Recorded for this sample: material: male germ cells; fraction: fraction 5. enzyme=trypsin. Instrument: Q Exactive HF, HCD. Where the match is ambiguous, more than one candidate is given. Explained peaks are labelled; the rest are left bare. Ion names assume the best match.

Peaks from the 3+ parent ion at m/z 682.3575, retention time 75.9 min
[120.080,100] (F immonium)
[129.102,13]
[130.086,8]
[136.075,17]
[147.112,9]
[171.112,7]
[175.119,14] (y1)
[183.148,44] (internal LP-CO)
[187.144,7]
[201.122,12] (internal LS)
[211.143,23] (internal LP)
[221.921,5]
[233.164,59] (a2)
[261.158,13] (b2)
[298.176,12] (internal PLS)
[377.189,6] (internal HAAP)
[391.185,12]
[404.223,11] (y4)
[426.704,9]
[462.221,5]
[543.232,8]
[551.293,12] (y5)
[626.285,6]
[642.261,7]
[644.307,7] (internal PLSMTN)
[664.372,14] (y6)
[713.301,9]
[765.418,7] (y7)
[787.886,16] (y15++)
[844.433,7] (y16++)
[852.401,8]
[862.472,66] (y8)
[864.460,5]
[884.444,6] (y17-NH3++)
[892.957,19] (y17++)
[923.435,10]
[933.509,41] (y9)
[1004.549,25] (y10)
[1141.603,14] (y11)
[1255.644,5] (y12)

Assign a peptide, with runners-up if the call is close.
FLPLSMTNHAAPTLFGTAR
ID confidence: 99%

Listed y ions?
y1, y4, y5, y6, y7, y8, y9, y10, y11, y12, y15, y16 and y17.

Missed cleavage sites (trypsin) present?
None were missed.

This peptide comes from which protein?
DNA polymerase epsilon subunit 2 (Pole2, O54956), residues 106 to 124.